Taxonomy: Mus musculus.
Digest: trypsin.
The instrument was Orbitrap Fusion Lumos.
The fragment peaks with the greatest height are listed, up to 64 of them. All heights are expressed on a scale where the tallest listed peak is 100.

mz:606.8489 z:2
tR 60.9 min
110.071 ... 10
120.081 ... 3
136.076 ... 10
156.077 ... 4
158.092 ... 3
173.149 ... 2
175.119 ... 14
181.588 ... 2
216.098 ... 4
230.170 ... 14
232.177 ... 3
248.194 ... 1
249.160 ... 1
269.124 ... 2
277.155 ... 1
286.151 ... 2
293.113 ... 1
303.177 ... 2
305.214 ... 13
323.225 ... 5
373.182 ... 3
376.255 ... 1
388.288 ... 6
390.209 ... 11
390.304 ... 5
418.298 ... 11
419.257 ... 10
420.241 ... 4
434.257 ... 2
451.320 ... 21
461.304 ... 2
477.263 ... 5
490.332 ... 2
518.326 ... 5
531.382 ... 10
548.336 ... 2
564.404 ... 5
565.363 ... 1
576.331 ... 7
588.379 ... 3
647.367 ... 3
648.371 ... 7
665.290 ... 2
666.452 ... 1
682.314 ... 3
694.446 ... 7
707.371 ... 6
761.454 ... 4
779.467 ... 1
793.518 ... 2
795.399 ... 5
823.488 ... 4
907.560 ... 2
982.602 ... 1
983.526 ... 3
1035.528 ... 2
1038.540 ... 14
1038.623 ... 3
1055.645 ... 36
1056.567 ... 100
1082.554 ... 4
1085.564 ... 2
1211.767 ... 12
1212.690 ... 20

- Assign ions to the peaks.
  y1 (175.119), y2 (303.177), y3 (390.209), y5 (682.314), y6 (795.399), b1 (418.298), b2 (531.382), b3 (694.446), b4 (823.488), y1-17 (158.092), y2-17 (286.151), y3-17 (373.182), y5-17 (665.290), a1 (390.304), a3 (666.452), prec (1212.690), immonium Y (136.076), intact tag (305.214)

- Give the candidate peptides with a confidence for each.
  (+304.21)-ILYESQR
Certainty: almost certain

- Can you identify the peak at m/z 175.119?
  What appears at m/z 175.119 is y1, namely the last residue (R), charge 1+.

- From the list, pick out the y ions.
  y1, y2, y3, y5 and y6.

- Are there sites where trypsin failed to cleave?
  No missed cleavages.